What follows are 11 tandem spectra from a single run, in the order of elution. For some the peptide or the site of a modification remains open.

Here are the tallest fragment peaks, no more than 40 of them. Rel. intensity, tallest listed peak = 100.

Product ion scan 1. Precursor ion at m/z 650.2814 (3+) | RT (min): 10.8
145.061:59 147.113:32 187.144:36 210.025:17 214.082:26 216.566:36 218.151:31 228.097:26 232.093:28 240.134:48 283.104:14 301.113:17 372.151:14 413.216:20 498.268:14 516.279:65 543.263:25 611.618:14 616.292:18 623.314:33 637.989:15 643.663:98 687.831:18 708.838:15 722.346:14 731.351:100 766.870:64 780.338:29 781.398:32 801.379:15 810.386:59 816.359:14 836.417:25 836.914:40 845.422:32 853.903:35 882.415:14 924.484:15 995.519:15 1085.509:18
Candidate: SGSSASESYAGS(+79.97)EKKHEK
How sure: 90%
Matched peaks: b2 at 145.06, y1 at 147.11, b3-H2O at 214.08, b3 at 232.09, b4-H2O at 301.11, b5-H2O at 372.15, y3 at 413.22, y9-H3PO4²⁺ at 498.27, y11-H3PO4²⁺ at 623.31, y12-H3PO4²⁺ at 687.83, y13-H3PO4²⁺ at 731.35, y14-H3PO4²⁺ at 766.87, y13²⁺ at 780.34, y15-H3PO4²⁺ at 810.39, y16-H3PO4²⁺ at 853.90, y17-H3PO4²⁺ at 882.42, y8-H3PO4 at 924.48, y9-H3PO4 at 995.52

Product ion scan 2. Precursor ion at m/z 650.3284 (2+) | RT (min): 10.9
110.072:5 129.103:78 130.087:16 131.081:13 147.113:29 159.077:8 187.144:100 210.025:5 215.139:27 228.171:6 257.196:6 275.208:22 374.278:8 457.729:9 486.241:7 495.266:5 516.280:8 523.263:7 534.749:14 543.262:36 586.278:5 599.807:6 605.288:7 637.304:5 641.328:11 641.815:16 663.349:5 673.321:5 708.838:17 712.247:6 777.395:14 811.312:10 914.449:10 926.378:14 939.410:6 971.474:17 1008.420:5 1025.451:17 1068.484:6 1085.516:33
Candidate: TINGHNC(+57.02)EVKK
How sure: 99%
Matched peaks: imm(H) at 110.07, y1-H2O at 129.10, y1-NH3 at 130.09, y1 at 147.11, a2 at 187.14, b2 at 215.14, internal VK at 228.17, y2-H2O at 257.20, y2 at 275.21, y3 at 374.28, y7²⁺ at 457.73, y8²⁺ at 486.24, a5 at 495.27, b5 at 523.26, y9-NH3²⁺ at 534.75, y9²⁺ at 543.26, y10²⁺ at 599.81, b6 at 637.30, parent-H2O²⁺ at 641.33, parent-NH3²⁺ at 641.82, y5 at 663.35, y6 at 777.40, y7 at 914.45, b8 at 926.38, y8 at 971.47, b9-NH3 at 1008.42, b9 at 1025.45, y9-NH3 at 1068.48, y9 at 1085.52

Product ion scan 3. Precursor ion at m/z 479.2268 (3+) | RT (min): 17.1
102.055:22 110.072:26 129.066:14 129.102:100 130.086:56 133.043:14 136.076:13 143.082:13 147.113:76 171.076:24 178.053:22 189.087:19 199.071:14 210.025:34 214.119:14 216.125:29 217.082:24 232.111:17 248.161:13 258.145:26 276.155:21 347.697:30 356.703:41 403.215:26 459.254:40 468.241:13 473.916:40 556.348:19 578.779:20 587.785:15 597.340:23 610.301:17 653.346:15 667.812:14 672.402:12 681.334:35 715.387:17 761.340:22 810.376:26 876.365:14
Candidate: TDC(+57.02)VVMRDPNTK
How sure: 90%
Matched peaks: y1-H2O at 129.10, y1-NH3 at 130.09, imm(C(cam)) at 133.04, y1 at 147.11, a2 at 189.09, b2-H2O at 199.07, b2 at 217.08, y2 at 248.16, y4 at 459.25, y10²⁺ at 610.30, y11²⁺ at 667.81

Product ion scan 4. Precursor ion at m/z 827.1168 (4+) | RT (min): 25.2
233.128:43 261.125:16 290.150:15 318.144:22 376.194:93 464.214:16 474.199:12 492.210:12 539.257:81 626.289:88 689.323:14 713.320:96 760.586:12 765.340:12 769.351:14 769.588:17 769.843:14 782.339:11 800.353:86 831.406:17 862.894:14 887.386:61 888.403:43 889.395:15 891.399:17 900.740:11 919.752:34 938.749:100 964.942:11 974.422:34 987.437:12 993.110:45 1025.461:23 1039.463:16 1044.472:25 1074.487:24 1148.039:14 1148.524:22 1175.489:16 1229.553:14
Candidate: SSGPYGGGGQYFAKPRN(+0.98)QGGYGGSSSSSSYGSGR
How sure: 35%
Alternatives: SSGPYGGGGQYFAKPR(+0.98)NQGGYGGSSSSSSYGSGR (30%); SSGPYGGGGQYFAKPRNQ(+0.98)GGYGGSSSSSSYGSGR (25%)
Matched peaks (top candidate): y5-H2O²⁺ at 261.13, internal GPY at 318.14, y4 at 376.19, a5 at 464.21, b5-H2O at 474.20, b5 at 492.21, y5 at 539.26, y6 at 626.29, y7 at 713.32, y31⁴⁺ at 769.35, y8-H2O at 782.34, y8 at 800.35, y9 at 887.39, y27³⁺ at 900.74, y28³⁺ at 919.75, y29³⁺ at 938.75, y10 at 974.42, y30³⁺ at 993.11, y32³⁺ at 1044.47, y22²⁺ at 1074.49, y13 at 1175.49, y24²⁺ at 1229.55

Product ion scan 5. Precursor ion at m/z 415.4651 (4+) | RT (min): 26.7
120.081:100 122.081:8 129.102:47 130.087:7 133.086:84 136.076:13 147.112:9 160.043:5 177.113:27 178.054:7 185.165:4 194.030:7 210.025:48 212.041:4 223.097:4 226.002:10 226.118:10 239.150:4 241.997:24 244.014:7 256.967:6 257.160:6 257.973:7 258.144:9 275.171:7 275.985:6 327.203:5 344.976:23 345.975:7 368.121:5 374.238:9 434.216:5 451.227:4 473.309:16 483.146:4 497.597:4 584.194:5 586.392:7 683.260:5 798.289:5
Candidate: FDDHDTVDKIVVQK
How sure: 90%
Matched peaks: imm(F) at 120.08, y1-H2O at 129.10, y1-NH3 at 130.09, y1 at 147.11, y2-H2O at 257.16, y2-NH3 at 258.14, y2 at 275.17, internal VVQ at 327.20, internal DDH at 368.12, y3 at 374.24, y4 at 473.31, internal DDHD at 483.15, y5 at 586.39

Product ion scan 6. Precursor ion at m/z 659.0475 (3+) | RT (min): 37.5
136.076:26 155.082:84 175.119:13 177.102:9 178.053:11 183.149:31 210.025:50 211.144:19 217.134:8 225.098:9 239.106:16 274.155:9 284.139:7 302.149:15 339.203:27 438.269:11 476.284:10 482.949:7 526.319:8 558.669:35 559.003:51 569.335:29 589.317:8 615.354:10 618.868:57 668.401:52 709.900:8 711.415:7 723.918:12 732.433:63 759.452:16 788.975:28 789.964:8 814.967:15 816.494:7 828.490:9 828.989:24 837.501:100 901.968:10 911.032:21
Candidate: GPFPLQVVSVGGPAR(+28.03)GRPR
How sure: 40%
Alternatives: GPFPLQVVSVGGPARGR(+28.03)PR (40%); none of these (20%)
Matched peaks (top candidate): b2 at 155.08, y1 at 175.12, internal PL-CO at 183.15, internal PL at 211.14, a3 at 274.16, b3-H2O at 284.14, b3 at 302.15, internal PLQ at 339.20, internal PLQV at 438.27, y9²⁺ at 476.28, y16³⁺ at 558.67, y16³⁺ iso1 at 559.00, y11²⁺ at 569.34, y12²⁺ at 618.87, y13²⁺ at 668.40, y14-NH3²⁺ at 723.92, y14²⁺ at 732.43, y15²⁺ at 788.98, y16-H2O²⁺ at 828.49, y16-NH3²⁺ at 828.99, y17²⁺ at 911.03

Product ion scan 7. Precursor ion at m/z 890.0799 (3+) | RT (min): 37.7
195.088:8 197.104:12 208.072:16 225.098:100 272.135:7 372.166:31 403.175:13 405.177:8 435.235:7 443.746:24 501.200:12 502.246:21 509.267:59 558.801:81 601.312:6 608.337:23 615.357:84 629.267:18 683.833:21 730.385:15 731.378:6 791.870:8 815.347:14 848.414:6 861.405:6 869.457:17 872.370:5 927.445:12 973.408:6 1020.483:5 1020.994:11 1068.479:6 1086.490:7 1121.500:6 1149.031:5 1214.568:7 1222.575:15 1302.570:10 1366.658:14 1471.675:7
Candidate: SHFEQWGTLTDC(+47.98)VVMRDPNTKR
How sure: 90%
Matched peaks: a2 at 197.10, b2 at 225.10, internal RD at 272.14, b3 at 372.17, internal MRD at 403.18, internal FEQ at 405.18, y7-NH3²⁺ at 435.24, y7²⁺ at 443.75, internal VMRD at 502.25, y8²⁺ at 509.27, y9²⁺ at 558.80, y10²⁺ at 608.34, y5 at 615.36, b5 at 629.27, y11²⁺ at 683.83, y6 at 730.39, y13²⁺ at 791.87, b6 at 815.35, y14²⁺ at 848.41, y7-NH3 at 869.46, b7 at 872.37, y16²⁺ at 927.45, b8 at 973.41, y17²⁺ at 1020.48, b9-H2O at 1068.48, b9 at 1086.49, y19²⁺ at 1149.03, y20²⁺ at 1222.58, b11 at 1302.57, y11 at 1366.66

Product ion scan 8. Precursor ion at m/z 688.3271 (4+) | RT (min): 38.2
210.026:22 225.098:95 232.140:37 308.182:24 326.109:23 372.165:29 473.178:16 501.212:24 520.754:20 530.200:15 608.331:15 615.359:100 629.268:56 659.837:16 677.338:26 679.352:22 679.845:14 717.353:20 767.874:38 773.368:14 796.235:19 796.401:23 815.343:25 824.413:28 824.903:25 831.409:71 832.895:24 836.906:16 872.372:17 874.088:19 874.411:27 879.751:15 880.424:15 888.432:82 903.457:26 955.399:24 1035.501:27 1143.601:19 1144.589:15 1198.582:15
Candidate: SHFEQWGTLTD(+57.02)C(+57.02)VVM(+15.99)RDPNTKR
How sure: 20%
Alternatives: SHFEQWGTLTDC(+57.02)VVM(+15.99)RD(+57.02)PNTKR (20%); none of these (60%)
Matched peaks (top candidate): b2 at 225.10, y5²⁺ at 308.18, b3 at 372.17, b4 at 501.21, y5 at 615.36, b5 at 629.27, y12-H2O²⁺ at 773.37, b6 at 815.34, y13²⁺ at 832.90, b7 at 872.37, y14-H2O²⁺ at 880.42, y21³⁺ at 888.43, b8-H2O at 955.40

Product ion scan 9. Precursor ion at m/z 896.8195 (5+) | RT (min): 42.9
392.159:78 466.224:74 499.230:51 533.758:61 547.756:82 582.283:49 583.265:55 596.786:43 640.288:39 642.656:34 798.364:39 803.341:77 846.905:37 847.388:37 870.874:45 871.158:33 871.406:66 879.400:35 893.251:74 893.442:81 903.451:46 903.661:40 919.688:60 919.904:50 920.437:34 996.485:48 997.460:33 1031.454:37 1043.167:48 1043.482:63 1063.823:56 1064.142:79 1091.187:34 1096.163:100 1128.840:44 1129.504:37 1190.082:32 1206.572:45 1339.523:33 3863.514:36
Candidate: YGPQYGHPPPPPPPPEYGPHADSPVLM(+15.99)VYGLDQSKMNC(+57.02)DR selected as M+3
How sure: 30%
Alternatives: YGPQYGHPPPPPPPPEYGPHADSPVLMVYGLDQSKM(+15.99)NC(+57.02)DR selected as M+3 (25%); none of these (45%)
Matched peaks (top candidate): b9²⁺ at 499.23, b10²⁺ at 547.76, internal PQYGH at 583.27, b7 at 803.34, b9 at 997.46, y27³⁺ at 1031.45, y28³⁺ at 1063.82, y29³⁺ at 1096.16

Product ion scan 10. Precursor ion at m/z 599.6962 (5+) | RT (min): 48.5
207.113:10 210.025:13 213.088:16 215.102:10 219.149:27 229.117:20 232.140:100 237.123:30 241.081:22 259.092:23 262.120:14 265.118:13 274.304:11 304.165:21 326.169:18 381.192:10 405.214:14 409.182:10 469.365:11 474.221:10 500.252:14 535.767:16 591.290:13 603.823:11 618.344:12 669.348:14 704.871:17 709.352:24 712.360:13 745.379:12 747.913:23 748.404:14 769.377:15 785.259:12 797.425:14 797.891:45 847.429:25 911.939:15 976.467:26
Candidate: GFGFVTYATVEEVDAAMNARPH(+57.02)KVDGR
How sure: 25%
Alternatives: GFGFVTYATVEEVDAAMNARPHKVD(+57.02)GR (5%); none of these (70%)
Matched peaks (top candidate): y2 at 232.14, b3 at 262.12, internal GFV at 304.17, a4 at 381.19, internal GFVT at 405.21, b4 at 409.18, b6-H2O at 591.29, y10²⁺ at 603.82, y11²⁺ at 669.35, y12²⁺ at 704.87, y14²⁺ at 797.89, y15²⁺ at 847.43, y16²⁺ at 911.94, y17²⁺ at 976.47

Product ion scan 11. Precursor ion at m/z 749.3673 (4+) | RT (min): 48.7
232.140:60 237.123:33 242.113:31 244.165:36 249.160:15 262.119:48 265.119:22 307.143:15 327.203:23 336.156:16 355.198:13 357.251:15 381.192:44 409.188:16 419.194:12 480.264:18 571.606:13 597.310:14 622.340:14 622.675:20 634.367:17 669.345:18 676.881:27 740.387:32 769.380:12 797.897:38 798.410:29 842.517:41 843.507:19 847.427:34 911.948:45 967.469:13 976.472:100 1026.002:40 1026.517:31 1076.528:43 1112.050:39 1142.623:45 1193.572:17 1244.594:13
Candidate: GFGFVTYATVEEVDAAMNARPH(+57.02)KVDGR
How sure: 35%
Alternatives: GFGFVTYATVEEVDAAM(+57.02)NARPHKVDGR (25%); GFGFVTYATVEEVDAAMNARPHKVD(+57.02)GR (10%); GFGFVTYATVEEVDAAMNARPHK(+57.02)VDGR (5%); none of these (25%)
Matched peaks (top candidate): y2 at 232.14, internal TY-CO at 237.12, b3 at 262.12, internal TY at 265.12, internal TYA at 336.16, a4 at 381.19, b4 at 409.19, y11²⁺ at 669.35, y13²⁺ at 740.39, y14²⁺ at 797.90, y15²⁺ at 847.43, y16²⁺ at 911.95, y17-H2O²⁺ at 967.47, y17²⁺ at 976.47, y18²⁺ at 1026.00, y19²⁺ at 1076.53, y20²⁺ at 1112.05, y21²⁺ at 1193.57

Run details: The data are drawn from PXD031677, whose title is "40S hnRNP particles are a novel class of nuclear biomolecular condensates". Taxonomy: Homo sapiens. Digestion protease: trypsin.